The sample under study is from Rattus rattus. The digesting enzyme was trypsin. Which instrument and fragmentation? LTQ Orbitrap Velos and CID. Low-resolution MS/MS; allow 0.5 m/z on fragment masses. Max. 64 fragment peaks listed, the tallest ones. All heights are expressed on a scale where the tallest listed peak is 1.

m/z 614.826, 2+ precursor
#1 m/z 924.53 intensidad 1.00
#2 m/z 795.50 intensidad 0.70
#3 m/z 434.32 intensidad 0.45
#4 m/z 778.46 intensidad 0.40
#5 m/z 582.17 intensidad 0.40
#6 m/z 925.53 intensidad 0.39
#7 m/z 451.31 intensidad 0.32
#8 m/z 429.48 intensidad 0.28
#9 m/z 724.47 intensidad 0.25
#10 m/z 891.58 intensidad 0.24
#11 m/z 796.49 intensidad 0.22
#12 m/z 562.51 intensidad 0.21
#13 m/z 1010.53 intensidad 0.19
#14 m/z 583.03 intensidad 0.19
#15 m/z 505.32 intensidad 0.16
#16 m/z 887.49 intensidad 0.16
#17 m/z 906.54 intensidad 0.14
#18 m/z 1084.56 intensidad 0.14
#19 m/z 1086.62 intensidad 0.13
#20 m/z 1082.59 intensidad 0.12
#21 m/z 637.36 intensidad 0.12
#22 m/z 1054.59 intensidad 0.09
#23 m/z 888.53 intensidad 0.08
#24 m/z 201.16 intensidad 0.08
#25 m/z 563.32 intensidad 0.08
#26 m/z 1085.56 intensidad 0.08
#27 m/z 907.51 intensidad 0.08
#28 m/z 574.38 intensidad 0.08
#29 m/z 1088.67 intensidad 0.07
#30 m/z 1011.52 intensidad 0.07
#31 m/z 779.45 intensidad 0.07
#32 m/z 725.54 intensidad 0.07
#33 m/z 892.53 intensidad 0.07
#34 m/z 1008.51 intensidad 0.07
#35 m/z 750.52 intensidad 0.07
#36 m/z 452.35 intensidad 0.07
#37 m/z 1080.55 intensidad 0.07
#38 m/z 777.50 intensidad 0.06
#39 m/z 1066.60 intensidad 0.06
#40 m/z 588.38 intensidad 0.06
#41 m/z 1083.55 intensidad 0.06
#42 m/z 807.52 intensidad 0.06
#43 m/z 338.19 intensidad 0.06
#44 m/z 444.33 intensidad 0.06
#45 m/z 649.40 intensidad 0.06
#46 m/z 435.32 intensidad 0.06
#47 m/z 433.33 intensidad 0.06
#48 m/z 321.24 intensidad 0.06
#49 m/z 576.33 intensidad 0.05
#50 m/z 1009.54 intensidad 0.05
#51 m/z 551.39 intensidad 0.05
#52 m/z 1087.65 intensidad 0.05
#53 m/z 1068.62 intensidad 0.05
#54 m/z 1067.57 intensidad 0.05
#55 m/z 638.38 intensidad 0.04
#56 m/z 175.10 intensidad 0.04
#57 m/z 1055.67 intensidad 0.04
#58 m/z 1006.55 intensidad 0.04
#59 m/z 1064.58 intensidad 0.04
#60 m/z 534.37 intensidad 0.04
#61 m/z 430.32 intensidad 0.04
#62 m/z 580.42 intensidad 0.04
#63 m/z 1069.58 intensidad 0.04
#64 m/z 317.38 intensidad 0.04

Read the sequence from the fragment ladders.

Charge 2+ and m/z 614.826 put the neutral mass of the precursor at 1227.637 Da.

The y series goes from the C-terminus, and its starting value is water plus a proton (19.018):
y1 175.10: +156.08 = R
y2 338.19: +163.09 = Y
y3 451.31: +113.12 = L/I
y4 580.42: +129.11 = E
y5 637.36: +56.94 = G
y6 724.47: +87.11 = S
y7 795.50: +71.03 = A
Between the last y ion and the whole peptide (MH+): 433.14 = E with the terminal +304.21

The b-ion series, read from the N-terminus, with a start of 1.007 (one proton):
b1 434.32: +433.31 = E with the terminal +304.21
b2 505.32: +71.00 = A
b4 649.40: +144.08 = a gap, perhaps G + S
b5 778.46: +129.06 = E
b6 891.58: +113.12 = L/I
b7 1054.59: +163.01 = Y
Subtract the last b ion from the whole peptide (MH+, less water): 156.04 = R

The matched sequence, [iTRAQ8plex]-EASGELYR, has a theoretical mass of 1227.640 Da. The ladders do not distinguish L from I.

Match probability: 0.99
Fragment assignments: {"y1": 175.10, "y2-NH3": 321.24, "y2": 338.19, "y3-H2O": 433.33, "b1": 434.32, "b1 isotope": 435.32, "y3": 451.31, "y3 isotope": 452.35, "b2": 505.32, "b3-H2O": 574.38, "y4": 580.42, "y5": 637.36, "y5 isotope": 638.38, "b4": 649.40, "y6": 724.47, "y6 isotope": 725.54, "y7-H2O": 777.50, "b5": 778.46, "b5 isotope": 779.45, "y7": 795.50, "y7 isotope": 796.49, "b6": 891.58, "b6 isotope": 892.53, "b7": 1054.59, "b7 isotope": 1055.67}